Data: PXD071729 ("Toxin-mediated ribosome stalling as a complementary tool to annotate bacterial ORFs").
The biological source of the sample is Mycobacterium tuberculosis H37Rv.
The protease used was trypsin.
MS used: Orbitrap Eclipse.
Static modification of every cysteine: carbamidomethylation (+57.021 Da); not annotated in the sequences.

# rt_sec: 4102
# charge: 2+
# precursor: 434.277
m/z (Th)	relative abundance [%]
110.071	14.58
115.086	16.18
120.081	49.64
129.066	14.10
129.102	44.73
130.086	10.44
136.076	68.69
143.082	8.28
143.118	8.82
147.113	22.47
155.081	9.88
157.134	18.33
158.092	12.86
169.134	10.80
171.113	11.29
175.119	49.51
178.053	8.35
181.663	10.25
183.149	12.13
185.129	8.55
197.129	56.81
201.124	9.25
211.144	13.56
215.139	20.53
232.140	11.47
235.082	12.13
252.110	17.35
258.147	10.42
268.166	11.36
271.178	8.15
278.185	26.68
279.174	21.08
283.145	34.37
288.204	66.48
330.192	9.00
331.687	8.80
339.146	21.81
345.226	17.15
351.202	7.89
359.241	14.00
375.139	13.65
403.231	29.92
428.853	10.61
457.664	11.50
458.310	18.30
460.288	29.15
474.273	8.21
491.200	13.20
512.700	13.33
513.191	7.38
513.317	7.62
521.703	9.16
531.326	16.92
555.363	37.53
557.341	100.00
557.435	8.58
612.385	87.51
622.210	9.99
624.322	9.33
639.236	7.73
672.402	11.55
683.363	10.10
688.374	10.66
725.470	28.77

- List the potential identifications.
  AALGPLIGR
ID confidence: 0.99

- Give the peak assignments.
    175.12 y1
  232.14 y2
  345.23 y3
  458.31 y4
  555.36 y5
  278.19 y5++
  612.39 y6
  725.47 y7
  143.08 b2
  158.09 y1-NH3
  115.09 a2
  268.17 int. LGP

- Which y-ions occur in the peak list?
  y1, y2, y3, y4, y5, y6 and y7.